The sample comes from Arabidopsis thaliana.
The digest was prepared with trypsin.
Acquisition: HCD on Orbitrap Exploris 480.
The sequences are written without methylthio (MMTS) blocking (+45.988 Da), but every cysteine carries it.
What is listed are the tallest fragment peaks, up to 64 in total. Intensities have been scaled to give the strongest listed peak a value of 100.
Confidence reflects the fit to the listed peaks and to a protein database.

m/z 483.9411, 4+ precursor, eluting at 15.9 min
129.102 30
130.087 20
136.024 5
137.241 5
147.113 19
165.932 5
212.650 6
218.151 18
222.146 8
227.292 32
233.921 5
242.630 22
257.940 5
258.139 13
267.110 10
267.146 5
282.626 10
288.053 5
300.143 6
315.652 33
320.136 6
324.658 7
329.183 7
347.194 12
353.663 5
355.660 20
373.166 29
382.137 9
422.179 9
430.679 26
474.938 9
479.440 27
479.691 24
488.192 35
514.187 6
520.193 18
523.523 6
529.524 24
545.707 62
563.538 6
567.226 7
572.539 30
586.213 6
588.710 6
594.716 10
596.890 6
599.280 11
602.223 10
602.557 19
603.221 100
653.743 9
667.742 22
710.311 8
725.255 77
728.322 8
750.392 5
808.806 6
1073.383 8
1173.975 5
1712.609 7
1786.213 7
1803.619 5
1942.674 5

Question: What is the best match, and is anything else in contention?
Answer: SRRDDDDDDDEDHEAK
Assignment confidence: 0.99

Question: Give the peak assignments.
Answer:
603.221: b10++
725.255: b12++
545.707: b9++
488.192: b8++
315.652: b5++
129.102: y1-H2O
572.539: b14+++
373.166: b6++
479.440: precursor-H2O++++
430.679: b7++
479.691: y8++
529.524: b13+++
667.742: b11++
242.630: y4++
130.087: y1-NH3
355.660: y6-H2O++
147.113: y1
218.151: y2
258.139: b4++
347.194: y3
599.280: y5
267.110: internal HE
594.716: y10++
422.179: y7++
382.137: internal EDH
710.311: y6-H2O
728.322: y6
329.183: y3-H2O
300.143: y5++

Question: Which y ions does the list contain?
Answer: y1, y2, y3, y4, y5, y6, y7, y8 and y10.

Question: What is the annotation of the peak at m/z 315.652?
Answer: m/z 315.652 is due to b5++, that is, the first 5 residues (SRRDD), charge 2+.